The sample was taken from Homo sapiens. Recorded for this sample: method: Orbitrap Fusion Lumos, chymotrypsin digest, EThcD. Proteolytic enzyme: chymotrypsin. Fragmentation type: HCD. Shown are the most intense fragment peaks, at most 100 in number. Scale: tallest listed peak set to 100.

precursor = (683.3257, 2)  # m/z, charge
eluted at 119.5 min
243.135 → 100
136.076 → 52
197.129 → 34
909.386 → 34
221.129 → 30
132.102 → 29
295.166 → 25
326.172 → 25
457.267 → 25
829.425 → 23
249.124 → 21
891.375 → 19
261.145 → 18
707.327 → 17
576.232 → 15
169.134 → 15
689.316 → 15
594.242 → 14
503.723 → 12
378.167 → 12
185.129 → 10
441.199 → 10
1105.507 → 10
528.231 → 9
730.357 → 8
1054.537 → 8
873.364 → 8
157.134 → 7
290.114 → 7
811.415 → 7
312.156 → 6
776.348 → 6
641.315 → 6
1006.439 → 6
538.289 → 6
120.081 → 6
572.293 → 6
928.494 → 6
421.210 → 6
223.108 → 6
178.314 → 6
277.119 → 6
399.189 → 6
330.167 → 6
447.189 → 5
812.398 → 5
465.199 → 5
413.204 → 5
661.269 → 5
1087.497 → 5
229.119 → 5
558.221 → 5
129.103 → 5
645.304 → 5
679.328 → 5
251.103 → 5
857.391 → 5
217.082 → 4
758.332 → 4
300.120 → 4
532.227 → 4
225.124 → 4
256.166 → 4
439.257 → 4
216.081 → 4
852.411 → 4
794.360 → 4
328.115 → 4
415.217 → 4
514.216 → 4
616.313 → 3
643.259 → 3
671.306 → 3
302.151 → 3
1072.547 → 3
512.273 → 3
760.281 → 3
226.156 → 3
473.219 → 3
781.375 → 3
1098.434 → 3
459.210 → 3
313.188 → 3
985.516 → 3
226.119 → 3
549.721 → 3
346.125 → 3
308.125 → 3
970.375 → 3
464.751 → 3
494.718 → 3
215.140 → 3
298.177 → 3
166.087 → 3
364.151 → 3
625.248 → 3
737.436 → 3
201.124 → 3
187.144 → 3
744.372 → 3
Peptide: TFESELSDPVEL, probability 0.99
Mods: none | Chemical formula: C60H92N12O24 | Calculated mass: 1364.6347 Da | Cleavages seen: 10 of 11 | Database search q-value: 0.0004 | Source protein: Alpha-1B-glycoprotein (A1BG, P04217) | Residues: 479-490 | Organism: Homo sapiens | Observed mass: 1364.637 Da | Order taken from the database: T1-F2
Identified fragments: 120.081: immonium F, 132.102: y1, 169.134: int PV-CO, 197.129: int PV, 201.124: int LS, 217.082: int ES, 221.129: a2, 229.119: int VE, 243.135: y2-H2O, 249.124: b2, 261.145: y2, 277.119: int FE, 300.120: int SDP, 312.156: int DPV, 326.172: int PVE, 328.115: int ESE-H2O, 330.167: int SEL, 346.125: int ESE, 364.151: int FES, 378.167: b3, 399.189: int SDPV, 413.204: int LSDP, 439.257: y4-H2O, 441.199: int DPVE, 447.189: b4-H2O, 457.267: y4, 459.210: int ESEL, 465.199: b4, 572.293: y5, 576.232: b5-H2O, 594.242: b5, 641.315: y6-H2O, 679.328: a6, 689.316: b6-H2O, 707.327: b6, 776.348: b7-H2O, 794.360: b7, 891.375: b8-H2O, 909.386: b8, 1006.439: b9, 1087.497: b10-H2O, 1105.507: b10